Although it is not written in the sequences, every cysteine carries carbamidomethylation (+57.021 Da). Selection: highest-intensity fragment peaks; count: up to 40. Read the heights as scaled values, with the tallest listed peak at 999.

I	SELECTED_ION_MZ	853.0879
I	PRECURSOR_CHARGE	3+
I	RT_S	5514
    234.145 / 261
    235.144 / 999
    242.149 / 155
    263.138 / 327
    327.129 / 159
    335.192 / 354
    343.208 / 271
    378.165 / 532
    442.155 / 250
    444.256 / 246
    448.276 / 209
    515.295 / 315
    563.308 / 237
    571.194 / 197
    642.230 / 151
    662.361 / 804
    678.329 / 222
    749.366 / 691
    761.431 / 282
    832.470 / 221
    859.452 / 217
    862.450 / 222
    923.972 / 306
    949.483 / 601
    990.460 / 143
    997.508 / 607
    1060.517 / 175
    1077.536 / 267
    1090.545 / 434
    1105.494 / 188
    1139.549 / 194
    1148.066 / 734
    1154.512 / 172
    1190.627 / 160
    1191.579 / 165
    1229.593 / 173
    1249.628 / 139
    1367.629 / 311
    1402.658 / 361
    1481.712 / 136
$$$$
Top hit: VYDWFEERLEIQSIADDITSK
Probability: 0.99
Molecular formula: C115H173N27O39; Theoretical neutral mass: 2556.2384 Da; Precursor error: +1.4 ppm; Matched intensity: 65%; Precursor neutral mass: 2556.242 Da; Order not fixed by the main ion series: E7-E10, S20-K21
Fragment ions: {"234.145": "y2+", "335.192": "y3+", "448.276": "y4+", "563.308": "y5+", "678.329": "y6+", "749.366": "y7+", "862.450": "y8+", "949.483": "y9+", "1077.536": "y10+", "1190.627": "y11+", "859.452": "y15++", "923.972": "y16++", "997.508": "y17++", "1090.545": "y18++", "1148.066": "y19++", "1229.593": "y20++", "263.138": "b2+", "378.165": "b3+", "1367.629": "b10+", "1060.517": "y10-NH3+", "1139.549": "y19-NH3++", "235.144": "a2+"}
Further peaks fit a co-eluting peptide: QLLDFADM[Oxidation]GFPNDDEAVFATPAR (3+), giving b2+ 242.149, y3+ 343.208, y4+ 444.256, y5+ 515.295, y6+ 662.361, y7+ 761.431, y8+ 832.470, b10+ 1154.512, y13+ 1402.658

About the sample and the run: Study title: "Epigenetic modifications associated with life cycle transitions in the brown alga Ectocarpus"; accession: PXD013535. The sample comes from Ectocarpus siliculosus. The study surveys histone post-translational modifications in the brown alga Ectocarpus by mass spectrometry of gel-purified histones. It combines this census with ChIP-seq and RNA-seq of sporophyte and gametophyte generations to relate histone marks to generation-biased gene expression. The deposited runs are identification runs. Experimental condition: strain: Ec32; material: histones from isolated nuclei; extract: acid-extracted histones, SDS-PAGE gel band, protease digest. Peptides were generated by digestion with trypsin. Fragmentation was carried out by HCD, with Q Exactive HF-X as the instrument.